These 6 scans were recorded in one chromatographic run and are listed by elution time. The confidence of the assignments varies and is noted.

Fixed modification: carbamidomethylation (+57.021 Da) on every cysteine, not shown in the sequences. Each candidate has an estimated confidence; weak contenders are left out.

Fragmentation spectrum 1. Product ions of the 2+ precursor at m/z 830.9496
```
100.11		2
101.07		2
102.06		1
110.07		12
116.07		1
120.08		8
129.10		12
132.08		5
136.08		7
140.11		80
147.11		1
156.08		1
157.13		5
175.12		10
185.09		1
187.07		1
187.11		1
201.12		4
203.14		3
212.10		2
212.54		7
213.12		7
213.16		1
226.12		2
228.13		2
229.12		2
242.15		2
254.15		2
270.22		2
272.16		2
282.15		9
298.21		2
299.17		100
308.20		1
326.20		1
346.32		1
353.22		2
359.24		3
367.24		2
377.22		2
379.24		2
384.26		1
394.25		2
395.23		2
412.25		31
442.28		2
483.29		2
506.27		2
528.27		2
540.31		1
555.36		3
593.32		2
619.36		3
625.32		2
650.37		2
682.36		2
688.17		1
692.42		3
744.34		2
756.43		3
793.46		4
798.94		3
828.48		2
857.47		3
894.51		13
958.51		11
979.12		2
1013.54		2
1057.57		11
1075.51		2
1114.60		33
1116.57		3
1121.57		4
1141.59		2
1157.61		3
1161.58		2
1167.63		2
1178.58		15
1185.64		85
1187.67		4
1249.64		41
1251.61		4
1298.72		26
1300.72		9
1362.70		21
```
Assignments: 175.12 y1; 359.24 y2; 506.27 y3; 619.36 y4; 756.43 y5; 857.47 y6; 958.51 y7; 1121.57 y8; 1178.58 y9; 1249.64 y10; 625.32 y10++; 1362.70 y11; 299.17 b2; 412.25 b3; 483.29 b4; 540.31 b5; 442.28 y3-CH4SO; 555.36 y4-CH4SO; 692.42 y5-CH4SO; 793.46 y6-CH4SO; 894.51 y7-CH4SO; 1114.60 y9-CH4SO; 1161.58 y9-NH3; 1185.64 y10-CH4SO; 593.32 y10-CH4SO++; 1298.72 y11-CH4SO; 282.15 b2-NH3; 394.25 b3-H2O; 395.23 b3-NH3; 384.26 a3; 798.94 prec-CH4SO++; 242.15 internal-IAG; 270.22 internal-K(prop)I-CO; 298.21 internal-K(prop)I; 110.07 H immonium; 136.08 Y immonium
Candidate: NK(prop)IAGYTTHLM(ox)K(prop)R - 0.85
Modifications: propionylation on K2, oxidation on M11 and propionylation on K12; Intensity explained: 68%; Bonds covered: 11 of 12; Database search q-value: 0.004; Order not fixed by the main ion series: N1-K2

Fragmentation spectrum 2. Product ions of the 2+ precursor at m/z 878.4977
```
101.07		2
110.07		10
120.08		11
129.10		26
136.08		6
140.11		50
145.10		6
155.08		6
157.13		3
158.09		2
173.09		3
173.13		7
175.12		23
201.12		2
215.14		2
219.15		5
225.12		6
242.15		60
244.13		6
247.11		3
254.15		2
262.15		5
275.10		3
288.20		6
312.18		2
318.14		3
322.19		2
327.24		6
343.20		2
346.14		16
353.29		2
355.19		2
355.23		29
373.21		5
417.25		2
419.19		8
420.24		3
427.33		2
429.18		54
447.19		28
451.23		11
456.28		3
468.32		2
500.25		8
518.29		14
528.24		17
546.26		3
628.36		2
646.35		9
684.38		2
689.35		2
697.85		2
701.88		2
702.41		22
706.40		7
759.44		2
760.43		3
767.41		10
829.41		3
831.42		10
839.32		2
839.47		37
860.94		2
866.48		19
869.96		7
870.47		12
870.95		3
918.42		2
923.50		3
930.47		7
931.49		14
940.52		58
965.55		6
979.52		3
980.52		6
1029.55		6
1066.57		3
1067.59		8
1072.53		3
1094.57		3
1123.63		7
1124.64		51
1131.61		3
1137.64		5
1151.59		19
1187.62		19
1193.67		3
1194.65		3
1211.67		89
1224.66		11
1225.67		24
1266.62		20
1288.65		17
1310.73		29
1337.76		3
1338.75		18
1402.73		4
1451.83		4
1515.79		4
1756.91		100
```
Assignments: 175.12 y1; 312.18 y2; 831.42 y6; 930.47 y7; 1029.55 y8; 1187.62 y10; 1288.65 y11; 242.15 b2; 355.23 b3; 468.32 b4; 158.09 y1-NH3; 767.41 y6-CH4SO; 866.48 y7-CH4SO; 965.55 y8-CH4SO; 1337.76 y12-CH4SO; 225.12 b2-NH3; 327.24 a3; 110.07 H immonium
Candidate: GK(prop)ILTGTVVSTK(prop)M(ox)HR - 0.85
Modifications: propionylation on K2, propionylation on K12 and oxidation on M13; Intensity explained: 20%; Bonds covered: 9 of 14; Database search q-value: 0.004; Order not fixed by the main ion series: G1-K2, G6-T7, S10-M13

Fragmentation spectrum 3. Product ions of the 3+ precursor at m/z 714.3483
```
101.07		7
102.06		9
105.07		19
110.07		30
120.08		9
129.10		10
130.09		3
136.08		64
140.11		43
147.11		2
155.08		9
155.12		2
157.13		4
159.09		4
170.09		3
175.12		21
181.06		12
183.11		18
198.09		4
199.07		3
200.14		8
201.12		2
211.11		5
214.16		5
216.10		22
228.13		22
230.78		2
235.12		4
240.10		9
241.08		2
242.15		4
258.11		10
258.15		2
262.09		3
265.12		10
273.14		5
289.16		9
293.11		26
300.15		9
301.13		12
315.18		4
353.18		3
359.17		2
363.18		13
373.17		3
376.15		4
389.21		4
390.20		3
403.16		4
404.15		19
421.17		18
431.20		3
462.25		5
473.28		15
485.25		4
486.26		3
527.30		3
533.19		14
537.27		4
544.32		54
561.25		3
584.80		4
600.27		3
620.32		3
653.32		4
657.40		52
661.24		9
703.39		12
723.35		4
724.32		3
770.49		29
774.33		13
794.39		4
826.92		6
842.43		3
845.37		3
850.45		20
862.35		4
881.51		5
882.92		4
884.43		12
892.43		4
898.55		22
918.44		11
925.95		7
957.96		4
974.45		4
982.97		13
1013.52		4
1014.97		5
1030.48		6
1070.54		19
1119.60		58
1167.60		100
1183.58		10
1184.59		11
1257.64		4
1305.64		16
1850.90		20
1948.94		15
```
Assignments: 175.12 y1; 363.18 y3; 462.25 y4; 703.39 y6; 850.45 y7; 1013.52 y8; 1070.54 y9; 1167.60 y10; 228.13 b2; 974.45 b7; 918.44 b15++; 315.18 y5-NH3++; 211.11 b2-NH3; 1948.94 b16-H2O; 200.14 a2; 389.21 internal-FGK(prop); 485.25 internal-K(prop)YH; 600.27 internal-DK(prop)YH; 110.07 H immonium; 120.08 F immonium; 136.08 Y immonium
Candidate: INM(ox)DK(prop)YHPGYFGK(prop)VGMR - 0.60

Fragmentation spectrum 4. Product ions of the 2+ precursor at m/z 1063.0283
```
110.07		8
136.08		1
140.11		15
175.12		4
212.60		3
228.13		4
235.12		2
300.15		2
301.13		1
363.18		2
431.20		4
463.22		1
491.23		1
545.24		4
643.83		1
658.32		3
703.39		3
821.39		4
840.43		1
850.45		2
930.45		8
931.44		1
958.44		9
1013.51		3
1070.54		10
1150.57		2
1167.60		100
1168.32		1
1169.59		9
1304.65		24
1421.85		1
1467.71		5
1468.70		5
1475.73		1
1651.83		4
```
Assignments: 175.12 y1; 363.18 y3; 703.39 y6; 850.45 y7; 1070.54 y9; 1167.60 y10; 1304.65 y11; 1467.71 y12; 1651.83 y13; 228.13 b2; 658.32 b5; 821.39 b6; 958.44 b7; 1150.57 y10-NH3; 930.45 a7; 235.12 internal-HP; 300.15 internal-DK(prop); 301.13 internal-YH; 431.20 internal-MDK(prop); 463.22 internal-DK(prop)Y; 545.24 internal-NMDK(prop); 110.07 H immonium; 136.08 Y immonium
Candidate: INMDK(prop)YHPGYFGK(prop)VGMR - 0.90
Modifications: propionylation on K5 and propionylation on K13; Intensity explained: 83%; Bonds covered: 10 of 16; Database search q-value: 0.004; Order not fixed by the main ion series: I1-N2, M3-D4, G9-Y10, G12-V14, G15-M16

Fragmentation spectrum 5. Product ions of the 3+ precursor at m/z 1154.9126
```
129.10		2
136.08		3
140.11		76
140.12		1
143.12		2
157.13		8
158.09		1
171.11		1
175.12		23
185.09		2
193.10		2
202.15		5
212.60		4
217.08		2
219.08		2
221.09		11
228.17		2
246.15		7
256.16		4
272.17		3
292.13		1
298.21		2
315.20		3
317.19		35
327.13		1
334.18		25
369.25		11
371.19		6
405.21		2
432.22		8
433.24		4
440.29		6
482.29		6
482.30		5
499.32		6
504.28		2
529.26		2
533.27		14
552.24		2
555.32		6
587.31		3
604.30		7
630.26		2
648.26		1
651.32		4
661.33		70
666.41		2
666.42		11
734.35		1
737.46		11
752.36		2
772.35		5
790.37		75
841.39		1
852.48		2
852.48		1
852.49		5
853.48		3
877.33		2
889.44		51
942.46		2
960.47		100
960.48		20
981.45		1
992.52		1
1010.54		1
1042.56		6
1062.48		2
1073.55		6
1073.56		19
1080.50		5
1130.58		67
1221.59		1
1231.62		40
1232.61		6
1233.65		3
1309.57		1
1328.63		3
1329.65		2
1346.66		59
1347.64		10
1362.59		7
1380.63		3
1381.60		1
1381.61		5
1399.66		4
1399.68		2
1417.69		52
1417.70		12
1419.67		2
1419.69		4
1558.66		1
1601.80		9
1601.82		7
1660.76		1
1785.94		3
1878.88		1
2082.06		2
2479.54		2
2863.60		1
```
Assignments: 175.12 y1; 246.15 y2; 317.19 y3; 432.22 y4; 533.27 y5; 604.30 y6; 661.33 y7; 790.37 y8; 889.44 y9; 960.47 y10; 1073.56 y11; 1130.58 y12; 1231.62 y13; 1346.66 y14; 1417.69 y15; 1601.82 y16; 1785.94 y17; 221.09 b2; 334.18 b3; 433.24 b4; 504.28 b5; 651.32 b6; 752.36 b7; 981.45 b10; 1080.50 b11; 1309.57 b13; 1380.63 b14; 158.09 y1-NH3; 772.35 y8-H2O; 942.46 y10-H2O; 1328.63 y14-H2O; 1399.68 y15-H2O; 734.35 b7-H2O; 1062.48 b11-H2O; 1362.59 b14-H2O; 1660.76 b17-NH3; 193.10 a2; 143.12 internal-VA-CO; 171.11 internal-VA; 185.09 internal-PS; 217.08 internal-DT; 219.08 internal-AM(ox); 228.17 internal-K(prop)A-CO; 256.16 internal-K(prop)A; 298.21 internal-LK(prop); 369.25 internal-K(prop)K(prop); 371.19 internal-K(prop)AD; 440.29 internal-K(prop)K(prop)A; 482.30 internal-PSLK(prop); 555.32 internal-K(prop)K(prop)AD; 666.42 internal-PSLK(prop)K(prop); 737.46 internal-PSLK(prop)K(prop)A; 136.08 Y immonium
Candidate: GYLVAM(ox)TGDGVNDAPSLK(prop)K(prop)ADTGIAVEGATDAAR - 0.90
Modifications: oxidation on M6, propionylation on K18 and propionylation on K19; Intensity explained: 76%; Bonds covered: 27 of 33; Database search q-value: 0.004; Order not fixed by the main ion series: G1-Y2, G8-G10, N12-D13, P15-L17

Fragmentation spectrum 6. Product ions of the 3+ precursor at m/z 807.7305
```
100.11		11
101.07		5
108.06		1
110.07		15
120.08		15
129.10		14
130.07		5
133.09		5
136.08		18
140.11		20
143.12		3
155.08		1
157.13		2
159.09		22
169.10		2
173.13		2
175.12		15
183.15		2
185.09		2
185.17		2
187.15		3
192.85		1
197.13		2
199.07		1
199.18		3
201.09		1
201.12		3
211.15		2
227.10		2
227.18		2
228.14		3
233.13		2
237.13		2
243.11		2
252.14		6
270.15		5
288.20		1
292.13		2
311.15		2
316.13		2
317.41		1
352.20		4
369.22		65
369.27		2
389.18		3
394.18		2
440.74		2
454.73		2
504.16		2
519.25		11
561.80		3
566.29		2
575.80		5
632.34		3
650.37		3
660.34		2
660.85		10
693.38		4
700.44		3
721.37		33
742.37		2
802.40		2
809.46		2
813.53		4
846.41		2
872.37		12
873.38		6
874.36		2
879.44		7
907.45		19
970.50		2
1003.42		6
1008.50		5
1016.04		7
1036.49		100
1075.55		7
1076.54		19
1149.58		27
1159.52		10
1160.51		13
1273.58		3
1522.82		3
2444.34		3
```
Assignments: 175.12 y1; 369.22 y3; 872.37 y7; 1003.42 y8; 1159.52 y10; 721.37 b6; 907.45 b7; 1036.49 b8; 1149.58 b9; 660.34 b11++; 352.20 y3-NH3; 566.29 b5-H2O; 157.13 a1; 693.38 a6; 1008.50 a8; 199.18 internal-IL-CO; 227.18 internal-IL; 316.13 internal-WE; 504.16 internal-PCMD; 110.07 H immonium; 159.09 W immonium
Candidate: K(prop)RGEGHWEILGVMPCMDPPR - 0.85
Modifications: propionylation on K1; Intensity explained: 55%; Bonds covered: 10 of 19; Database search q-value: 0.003; Order not fixed by the main ion series: K1-H6, P14-D17

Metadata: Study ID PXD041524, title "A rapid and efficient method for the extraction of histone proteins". The sample originates from Saccharomyces cerevisiae. The study develops a filter-aided sample preparation method using acidified ethanol to extract histones from yeast and mammalian cells, aiming to preserve histone integrity and prevent H3 N-terminal clipping. Histone modifications are then profiled by LC-MS/MS, including in fungal clinical isolates available in small amounts. The digesting enzyme was trypsin. For these measurements the instrument was Q Exactive HF.